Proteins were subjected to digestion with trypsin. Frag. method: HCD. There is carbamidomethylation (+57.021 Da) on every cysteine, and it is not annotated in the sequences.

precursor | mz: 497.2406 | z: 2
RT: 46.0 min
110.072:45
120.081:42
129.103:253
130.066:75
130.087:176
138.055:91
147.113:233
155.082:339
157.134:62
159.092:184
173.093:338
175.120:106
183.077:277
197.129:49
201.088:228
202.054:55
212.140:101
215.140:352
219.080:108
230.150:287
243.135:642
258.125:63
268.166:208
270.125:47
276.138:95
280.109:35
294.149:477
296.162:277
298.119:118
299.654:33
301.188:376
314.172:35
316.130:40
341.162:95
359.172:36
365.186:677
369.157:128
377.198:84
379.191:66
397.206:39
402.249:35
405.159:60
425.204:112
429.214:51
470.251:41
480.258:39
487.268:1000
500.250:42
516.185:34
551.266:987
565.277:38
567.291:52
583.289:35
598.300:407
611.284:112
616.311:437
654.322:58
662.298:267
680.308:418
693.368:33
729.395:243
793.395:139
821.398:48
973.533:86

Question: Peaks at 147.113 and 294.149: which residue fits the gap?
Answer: Gap of 147.036 observed, consistent with residue mass 147.035 for methionine (M) with oxidation.

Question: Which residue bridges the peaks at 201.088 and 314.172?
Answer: The two peaks differ by 113.084; this matches leucine or isoleucine (L/I), residue mass 113.084.

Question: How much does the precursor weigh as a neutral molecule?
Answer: 992.467 Da. Working: subtract the proton mass 1.00728 from the m/z, then multiply by 2.

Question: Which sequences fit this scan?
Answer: EALEWAM(+15.99)K 0.99

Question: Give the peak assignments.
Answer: 147.11 y1, 294.15 y2, 365.19 y3, 551.27 y4, 276.14 y4^2, 680.31 y5, 793.40 y6, 201.09 b2, 314.17 b3, 129.10 y1-H2O, 130.09 y1-NH3, 230.15 y2-CH4SO, 301.19 y3-CH4SO, 487.27 y4-CH4SO, 616.31 y5-CH4SO, 662.30 y5-H2O, 729.40 y6-CH4SO, 183.08 b2-H2O, 296.16 b3-H2O, 425.20 b4-H2O, 611.28 b5-H2O, 173.09 a2, 215.14 int(LE-CO), 219.08 int(AM(+15.99)), 243.14 int(LE), 258.13 int(WA), 298.12 int(EW-H2O), 316.13 int(EW), 405.16 int(WAM(+15.99)), 429.21 int(LEW), 500.25 int(ALEW), 159.09 Imm-W

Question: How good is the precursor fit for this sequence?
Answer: The theoretical m/z is 497.2391, which gives an error of +2.9 ppm.

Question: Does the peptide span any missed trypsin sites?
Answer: The peptide contains none.

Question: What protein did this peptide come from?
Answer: Protein transport protein Sec16B (SEC16B, Q96JE7), residues 456 to 463.

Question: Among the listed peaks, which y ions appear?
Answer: y1, y2, y3, y4, y5 and y6.